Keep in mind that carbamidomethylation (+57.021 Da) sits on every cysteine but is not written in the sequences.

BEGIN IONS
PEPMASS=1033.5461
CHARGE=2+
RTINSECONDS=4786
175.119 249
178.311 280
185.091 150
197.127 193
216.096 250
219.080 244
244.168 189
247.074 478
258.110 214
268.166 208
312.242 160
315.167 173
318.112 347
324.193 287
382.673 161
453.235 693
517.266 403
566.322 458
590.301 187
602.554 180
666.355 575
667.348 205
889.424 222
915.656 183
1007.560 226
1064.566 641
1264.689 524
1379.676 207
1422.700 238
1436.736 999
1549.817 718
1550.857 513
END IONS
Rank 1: TTTNVLGDSLGAGIVEYLSR (90%)
Mods: none; Molecular formula: C89H148N24O32; Theoretical neutral mass: 2065.0691 Da; Bonds covered: 8 of 19; Species: Zalophus californianus; Residues the ladder does not order: T1-V5, G7-D8, A12-V15, E16-S19
Assignments:
mz,ion
175.119,y1
185.091,b2-H2O
216.096,TN internal
315.167,TNV internal
517.266,b5
667.348,y5
889.424,b9
1007.560,y9
1064.566,y10
1264.689,y12
1436.736,y14
1549.817,y15

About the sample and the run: The sample material stems from Zalophus californianus. Sample details: material: cerebrospinal fluid; setting: stranded animals in rehabilitation, collected post-mortem. The digest was prepared with trypsin. What were the spectra measured on? Orbitrap Fusion Lumos.